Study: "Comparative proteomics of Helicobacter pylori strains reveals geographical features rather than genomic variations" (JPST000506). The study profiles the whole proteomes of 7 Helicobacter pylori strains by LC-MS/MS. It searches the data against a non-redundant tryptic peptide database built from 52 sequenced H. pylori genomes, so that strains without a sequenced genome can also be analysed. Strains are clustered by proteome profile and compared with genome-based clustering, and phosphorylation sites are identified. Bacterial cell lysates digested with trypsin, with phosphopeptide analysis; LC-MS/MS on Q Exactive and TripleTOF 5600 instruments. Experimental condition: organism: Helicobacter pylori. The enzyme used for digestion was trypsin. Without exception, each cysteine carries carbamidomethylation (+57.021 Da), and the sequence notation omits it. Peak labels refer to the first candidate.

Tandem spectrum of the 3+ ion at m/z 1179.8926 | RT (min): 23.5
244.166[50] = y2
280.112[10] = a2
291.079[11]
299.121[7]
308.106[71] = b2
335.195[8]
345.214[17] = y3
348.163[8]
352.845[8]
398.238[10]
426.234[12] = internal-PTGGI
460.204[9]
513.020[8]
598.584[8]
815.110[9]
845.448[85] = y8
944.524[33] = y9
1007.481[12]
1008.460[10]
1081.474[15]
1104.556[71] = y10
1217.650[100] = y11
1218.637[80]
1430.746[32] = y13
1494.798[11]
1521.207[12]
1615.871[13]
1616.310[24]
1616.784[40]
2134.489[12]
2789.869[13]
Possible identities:
1. FCPTGGISADNMHSYLNLENVLCVGGSWLTPK (90%)
PTMs: only the fixed ones
Calculated mass: 3536.6527 Da
Error: +0.9 ppm
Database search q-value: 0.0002
Protein match: 2-dehydro-3-deoxy-phosphogluconate aldolase (F7218_06750, A0A7K1P1I2)
Protein positions: 155-186
Residues the ladder does not order: F1-C2, P3-E19, N20-V21, G25-L29, P31-K32